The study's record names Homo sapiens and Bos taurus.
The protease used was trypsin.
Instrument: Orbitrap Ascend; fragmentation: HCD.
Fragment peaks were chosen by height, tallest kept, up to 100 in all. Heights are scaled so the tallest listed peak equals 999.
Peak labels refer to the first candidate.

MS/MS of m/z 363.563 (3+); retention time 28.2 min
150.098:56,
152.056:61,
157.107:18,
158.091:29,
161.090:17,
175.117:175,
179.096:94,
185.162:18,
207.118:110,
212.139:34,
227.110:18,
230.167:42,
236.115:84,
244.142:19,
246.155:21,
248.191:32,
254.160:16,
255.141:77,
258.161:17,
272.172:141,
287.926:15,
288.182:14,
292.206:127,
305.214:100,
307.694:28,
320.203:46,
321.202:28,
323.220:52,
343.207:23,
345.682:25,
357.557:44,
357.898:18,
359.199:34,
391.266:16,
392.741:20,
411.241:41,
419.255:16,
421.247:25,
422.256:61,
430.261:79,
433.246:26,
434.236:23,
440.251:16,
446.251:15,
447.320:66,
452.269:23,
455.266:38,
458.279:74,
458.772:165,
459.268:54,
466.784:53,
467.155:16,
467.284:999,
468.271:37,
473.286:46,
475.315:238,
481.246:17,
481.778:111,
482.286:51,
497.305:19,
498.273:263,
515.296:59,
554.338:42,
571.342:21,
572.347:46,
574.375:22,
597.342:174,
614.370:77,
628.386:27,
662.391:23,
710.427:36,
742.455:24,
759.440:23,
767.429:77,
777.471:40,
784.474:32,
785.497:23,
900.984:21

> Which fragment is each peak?
y1-H2O: 157.107
y1-NH3: 158.091
y1: 175.117
y2-H2O: 254.160
y2-NH3: 255.141
y4++: 258.161
y2: 272.172
tag ion: 305.214
y5++: 307.694
VSR internal: 343.207
precursor-H2O+++: 357.557
precursor-NH3+++: 357.898
y3-NH3: 411.241
a2: 447.320
b2: 475.315
y4-NH3: 498.273
y4: 515.296
b3: 574.375
y5-NH3: 597.342
y5: 614.370
y6-NH3: 710.427

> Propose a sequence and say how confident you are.
[TMTpro]-GIVSRPR [90%]

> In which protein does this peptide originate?
Uridine 5'-monophosphate synthase (UMPS, P11172, Homo sapiens), residues 42 to 48.

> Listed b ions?
b2 and b3.

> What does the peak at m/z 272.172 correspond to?
That peak, m/z 272.172, is y2: the last 2 residues (PR), charge 1+.

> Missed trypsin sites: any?
No, none.